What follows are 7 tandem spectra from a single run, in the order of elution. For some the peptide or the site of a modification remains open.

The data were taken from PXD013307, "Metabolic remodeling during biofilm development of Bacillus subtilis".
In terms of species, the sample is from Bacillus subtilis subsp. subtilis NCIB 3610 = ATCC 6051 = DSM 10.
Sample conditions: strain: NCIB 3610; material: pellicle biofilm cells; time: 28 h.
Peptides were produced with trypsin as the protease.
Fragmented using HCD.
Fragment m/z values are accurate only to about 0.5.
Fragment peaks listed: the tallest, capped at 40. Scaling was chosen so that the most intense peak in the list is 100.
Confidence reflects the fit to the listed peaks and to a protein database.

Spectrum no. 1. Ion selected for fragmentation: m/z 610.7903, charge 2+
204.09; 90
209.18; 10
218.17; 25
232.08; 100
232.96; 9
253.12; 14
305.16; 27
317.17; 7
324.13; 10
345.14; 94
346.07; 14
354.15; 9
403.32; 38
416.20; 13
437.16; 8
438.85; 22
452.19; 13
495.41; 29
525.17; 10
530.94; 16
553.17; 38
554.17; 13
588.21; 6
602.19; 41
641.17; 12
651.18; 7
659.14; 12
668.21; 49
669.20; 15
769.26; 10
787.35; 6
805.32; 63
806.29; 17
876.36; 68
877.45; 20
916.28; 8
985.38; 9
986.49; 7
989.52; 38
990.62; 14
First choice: C[+57.0215]ALAHDTFSAK
ID confidence: secure, 99%
Assigned peaks:
y2	218.17
y3	305.16
y4	452.19
y7	805.32
y7++	403.32
y8	876.36
y8++	438.85
y9	989.52
y9++	495.41
y10++	530.94
b2	232.08
b3	345.14
b4	416.20
b7	769.26
b8	916.28
y7-H2O	787.35
b9-H2O	985.38
a2	204.09
a3	317.17
a5	525.17
y5 or b5	553.17
y6 or b6	668.21
parent-H2O++	602.19
y7 13C	806.29
y8 13C	877.45
b9-H2O 13C	986.49
y9 13C	990.62

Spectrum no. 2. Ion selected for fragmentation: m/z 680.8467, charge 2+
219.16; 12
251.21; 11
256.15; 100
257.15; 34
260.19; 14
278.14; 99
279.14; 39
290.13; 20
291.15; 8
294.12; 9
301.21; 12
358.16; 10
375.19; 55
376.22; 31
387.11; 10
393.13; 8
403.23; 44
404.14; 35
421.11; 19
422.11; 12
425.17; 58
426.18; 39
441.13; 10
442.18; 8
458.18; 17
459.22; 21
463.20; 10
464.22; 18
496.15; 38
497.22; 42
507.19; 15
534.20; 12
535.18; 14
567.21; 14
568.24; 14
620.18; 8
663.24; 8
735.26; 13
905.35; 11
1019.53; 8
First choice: GAVNNGIDGVYGPK
ID confidence: probable, 90%
Assigned peaks:
y3	301.21
y4	464.22
y6	620.18
y7	735.26
y8++	425.17
y9	905.35
y10	1019.53
y11++	567.21
b6-NH3	496.15

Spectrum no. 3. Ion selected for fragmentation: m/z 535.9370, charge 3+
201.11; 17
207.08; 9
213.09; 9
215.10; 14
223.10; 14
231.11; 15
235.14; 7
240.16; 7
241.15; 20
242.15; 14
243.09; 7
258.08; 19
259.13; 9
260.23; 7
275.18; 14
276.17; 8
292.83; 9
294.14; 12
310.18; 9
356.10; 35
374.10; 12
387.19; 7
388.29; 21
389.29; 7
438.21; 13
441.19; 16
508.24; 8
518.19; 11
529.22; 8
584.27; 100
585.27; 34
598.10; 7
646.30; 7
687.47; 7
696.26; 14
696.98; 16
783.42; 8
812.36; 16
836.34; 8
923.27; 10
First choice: TIAGTFTMHQELEK
ID confidence: probable, 90%
Assigned peaks:
y4	518.19
y5	646.30
y6	783.42
y8++	508.24
y9+++	388.29
y11+++	441.19
y12++	696.26
b2	215.10
y12-H2O++	687.47
y2-H2O or a3	258.08

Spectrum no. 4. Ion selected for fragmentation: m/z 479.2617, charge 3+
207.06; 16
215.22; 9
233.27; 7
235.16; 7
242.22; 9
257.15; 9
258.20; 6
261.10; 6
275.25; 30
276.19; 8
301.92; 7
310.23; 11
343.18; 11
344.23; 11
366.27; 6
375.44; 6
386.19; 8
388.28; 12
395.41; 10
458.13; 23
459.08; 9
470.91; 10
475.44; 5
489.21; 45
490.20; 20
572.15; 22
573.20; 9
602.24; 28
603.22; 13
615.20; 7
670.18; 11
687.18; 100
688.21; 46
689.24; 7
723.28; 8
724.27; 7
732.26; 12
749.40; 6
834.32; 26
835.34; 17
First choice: RWDNDFLTIKK
ID confidence: secure, 99%
Assigned peaks:
y2	275.25
y3	388.28
y4	489.21
y5	602.24
y5++	301.92
y6	749.40
y6++	375.44
b2	343.18
b3	458.13
b4	572.15
b5	687.18
b6	834.32
y2-H2O	257.15
y6-H2O++	366.27
b3 13C	459.08
y4 13C	490.20
b4 13C	573.20
y5 13C	603.22
b5 13C	688.21
b6 13C	835.34

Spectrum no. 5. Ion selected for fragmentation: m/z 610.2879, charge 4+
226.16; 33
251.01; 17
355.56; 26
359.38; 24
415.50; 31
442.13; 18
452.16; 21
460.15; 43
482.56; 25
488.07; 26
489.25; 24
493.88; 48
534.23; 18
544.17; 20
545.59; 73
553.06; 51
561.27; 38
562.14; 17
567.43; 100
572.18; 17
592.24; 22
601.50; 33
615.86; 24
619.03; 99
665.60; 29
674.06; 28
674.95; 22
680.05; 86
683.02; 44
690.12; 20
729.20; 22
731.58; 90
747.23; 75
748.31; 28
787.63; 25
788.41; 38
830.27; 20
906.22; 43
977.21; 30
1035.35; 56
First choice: RFMHHYNFPQFSVGETGPMR
ID confidence: secure, 99%
Assigned peaks:
y4	460.15
y5	561.27
y6	690.12
y7	747.23
b4	572.18
b5++	355.56
b7++	493.88
b8++	567.43
b9++	615.86
b10++	680.05
y4-H2O	442.13
y7-H2O	729.20
y5-NH3 or a4	544.17
y5 13C	562.14
y7 13C	748.31

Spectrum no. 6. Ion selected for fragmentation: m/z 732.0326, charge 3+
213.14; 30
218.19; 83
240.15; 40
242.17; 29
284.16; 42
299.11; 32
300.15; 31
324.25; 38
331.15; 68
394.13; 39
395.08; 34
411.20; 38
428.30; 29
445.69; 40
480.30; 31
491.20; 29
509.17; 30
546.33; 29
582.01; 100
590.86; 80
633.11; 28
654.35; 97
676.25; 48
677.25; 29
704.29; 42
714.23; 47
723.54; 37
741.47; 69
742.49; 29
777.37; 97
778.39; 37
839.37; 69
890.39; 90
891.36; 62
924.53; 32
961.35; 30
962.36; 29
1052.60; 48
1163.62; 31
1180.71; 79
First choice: ETPAGSGDFEEAILTTDTVIK
ID confidence: uncertain, 60%
Other possibilities: anything else, uncertain, 40%
Assigned peaks:
y6	676.25
y7	777.37
y8	890.39
y8++	445.69
y2-H2O	242.17
b2-H2O	213.14
y7 13C	778.39
y8 13C	891.36

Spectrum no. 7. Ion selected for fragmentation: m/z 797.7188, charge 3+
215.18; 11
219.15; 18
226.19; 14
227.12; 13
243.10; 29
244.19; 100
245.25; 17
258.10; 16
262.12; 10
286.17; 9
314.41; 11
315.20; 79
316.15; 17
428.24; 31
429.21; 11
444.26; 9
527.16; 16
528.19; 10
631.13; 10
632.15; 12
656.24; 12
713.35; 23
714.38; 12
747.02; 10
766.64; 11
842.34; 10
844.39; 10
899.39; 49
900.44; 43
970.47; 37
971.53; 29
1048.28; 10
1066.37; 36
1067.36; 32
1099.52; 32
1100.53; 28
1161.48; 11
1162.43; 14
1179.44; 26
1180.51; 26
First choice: AFSEDGGTDADILEAGEWVLAPK
ID confidence: secure, 99%
Assigned peaks:
y2	244.19
y3	315.20
y4	428.24
y5	527.16
y6	713.35
y7	842.34
y8	899.39
y9	970.47
y10	1099.52
b2	219.15
b11	1066.37
b12	1179.44
b15++	747.02
y2-H2O	226.19
y4 13C	429.21
y6 13C	714.38
y9 13C	971.53
y10 13C	1100.53